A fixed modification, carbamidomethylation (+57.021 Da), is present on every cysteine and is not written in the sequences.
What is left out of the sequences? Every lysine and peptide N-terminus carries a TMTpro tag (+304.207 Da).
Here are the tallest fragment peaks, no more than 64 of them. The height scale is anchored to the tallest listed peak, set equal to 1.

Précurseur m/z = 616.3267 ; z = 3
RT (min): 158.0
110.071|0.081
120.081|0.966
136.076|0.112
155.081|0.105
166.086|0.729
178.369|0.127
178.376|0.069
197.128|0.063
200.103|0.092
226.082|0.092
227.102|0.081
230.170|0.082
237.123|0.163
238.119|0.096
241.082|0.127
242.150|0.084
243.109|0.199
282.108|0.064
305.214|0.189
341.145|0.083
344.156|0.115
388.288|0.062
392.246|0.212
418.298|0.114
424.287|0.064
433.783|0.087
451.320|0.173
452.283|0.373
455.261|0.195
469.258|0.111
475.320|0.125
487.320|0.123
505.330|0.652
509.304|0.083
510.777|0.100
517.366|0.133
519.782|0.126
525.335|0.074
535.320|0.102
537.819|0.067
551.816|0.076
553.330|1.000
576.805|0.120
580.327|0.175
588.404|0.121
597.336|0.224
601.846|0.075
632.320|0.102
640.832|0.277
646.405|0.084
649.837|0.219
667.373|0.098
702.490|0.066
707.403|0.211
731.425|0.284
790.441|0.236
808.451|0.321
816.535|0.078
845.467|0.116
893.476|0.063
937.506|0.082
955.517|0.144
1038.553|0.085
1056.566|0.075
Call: FTPGTFTNQIQAAF
Est. probability: 0.99
Chemical formula: C80[13C]7H128N18[15N]2O24
Mass error: -0.2 ppm
Explained intensity: 49%
Backbone bonds with an ion: 8 of 13
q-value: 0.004
Protein match: Small ribosomal subunit protein uS2 (Rpsa, P14206)
Precursor neutral mass: 1845.958 Da
Termini: one end was not made by the enzyme
Residues the ladder does not order: P3-G4, N8-A12
Fragment ions:
553.330  b2
120.081  Imm-F
166.086  y1
452.283  b1
808.451  b5
790.441  b5-18
707.403  b4
243.109  int. NQ
305.214  whole tag
237.123  y2
955.517  b6
344.156  int. TNQ
155.081  int. PG
535.320  b2-18
200.103  int. QA
1038.553  b7-18
242.150  int. QI
937.506  b6-18
1056.566  b7
525.335  a2
424.287  a1

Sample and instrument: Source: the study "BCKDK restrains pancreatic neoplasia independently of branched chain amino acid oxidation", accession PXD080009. Organism of origin: Mus musculus. Recorded for this sample: material: pancreas tissue; extract: phosphopeptide enrichment (Fe-NTA). Protein cleavage by trypsin. Fragment spectra were generated by HCD and measured on Orbitrap Fusion Lumos.